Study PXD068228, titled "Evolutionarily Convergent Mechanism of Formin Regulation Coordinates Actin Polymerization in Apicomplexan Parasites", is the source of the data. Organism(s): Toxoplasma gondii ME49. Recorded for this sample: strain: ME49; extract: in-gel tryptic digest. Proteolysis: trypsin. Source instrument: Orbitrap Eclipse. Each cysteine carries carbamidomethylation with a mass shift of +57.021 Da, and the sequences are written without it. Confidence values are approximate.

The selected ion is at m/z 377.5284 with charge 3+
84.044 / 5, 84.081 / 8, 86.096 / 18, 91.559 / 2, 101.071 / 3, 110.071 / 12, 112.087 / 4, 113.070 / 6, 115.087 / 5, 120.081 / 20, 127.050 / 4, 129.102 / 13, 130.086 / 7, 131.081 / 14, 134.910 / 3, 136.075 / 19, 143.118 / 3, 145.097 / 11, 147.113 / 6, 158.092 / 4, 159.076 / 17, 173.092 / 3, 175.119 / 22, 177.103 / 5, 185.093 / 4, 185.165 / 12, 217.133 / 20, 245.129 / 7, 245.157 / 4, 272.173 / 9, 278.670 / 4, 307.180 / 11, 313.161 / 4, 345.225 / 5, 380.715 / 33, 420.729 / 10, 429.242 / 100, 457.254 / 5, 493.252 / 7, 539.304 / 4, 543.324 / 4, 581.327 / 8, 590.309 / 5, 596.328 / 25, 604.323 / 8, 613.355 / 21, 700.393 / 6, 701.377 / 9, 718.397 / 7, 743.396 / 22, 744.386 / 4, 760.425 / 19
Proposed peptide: TGDPFGGARPR
Confidence: 0.99
Modifications: none
Molecular formula: C48H75N17O15
Calculated monoisotopic mass: 1129.5629 Da
Intensity explained: 62%
Bonds covered: 7 of 10
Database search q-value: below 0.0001
Source protein: RNA recognition motif-containing protein (TGME49_265250, S8EZA8)
Protein positions: 767-777
Observed mass: 1129.563 Da
Residues the ladder does not order: T1-G2, G7-R9
Fragment annotation:
ion	m/z
y8++	429.242
y7++	380.715
y6-NH3	596.328
y7-NH3	743.396
y1	175.119
y6	613.355
imm. F	120.081
int(PF-CO)	217.133
y7	760.425
b2	159.076
a2	131.081
y6++	307.180
y8-NH3++	420.729
y2	272.173
int(PF)	245.129
imm. R-NH3	112.087
y5-NH3	539.304
y5++	278.670
y1-NH3	158.092